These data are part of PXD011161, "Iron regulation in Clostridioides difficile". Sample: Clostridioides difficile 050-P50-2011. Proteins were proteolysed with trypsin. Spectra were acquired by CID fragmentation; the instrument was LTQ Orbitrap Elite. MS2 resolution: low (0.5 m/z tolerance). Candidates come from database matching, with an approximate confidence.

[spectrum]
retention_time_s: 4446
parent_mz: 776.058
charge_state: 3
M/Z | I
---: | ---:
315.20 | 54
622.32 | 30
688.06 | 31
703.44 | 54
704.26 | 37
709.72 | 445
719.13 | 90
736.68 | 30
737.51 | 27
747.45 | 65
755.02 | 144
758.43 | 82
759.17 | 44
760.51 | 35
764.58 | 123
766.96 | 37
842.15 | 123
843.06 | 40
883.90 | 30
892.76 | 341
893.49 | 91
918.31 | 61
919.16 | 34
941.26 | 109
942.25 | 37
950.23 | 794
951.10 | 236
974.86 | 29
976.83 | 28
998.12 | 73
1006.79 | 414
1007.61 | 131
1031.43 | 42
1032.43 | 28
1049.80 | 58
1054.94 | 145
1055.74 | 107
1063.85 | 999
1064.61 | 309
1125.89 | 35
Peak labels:
622.32  y5
719.13  y12^2
842.15  y14^2 +FV
892.76  y15^2 +T
950.23  y16^2 +D
1006.79  y17^2 +L
1063.85  y18^2 +N
709.72  y18^3
315.20  b3 +SLN
941.26  y16-18^2 or y16-17^2
1054.94  y18-18^2 or y18-17^2
First choice: SLNLDTFVNELNKTDEAM[Oxidation]KK (90%)
Molecular formula: C99H164N26O36S; Calculated mass: 2325.1522 Da; Explained intensity: 63%; Bond coverage: 7 of 19; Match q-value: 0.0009; Precursor neutral mass: 2325.152 Da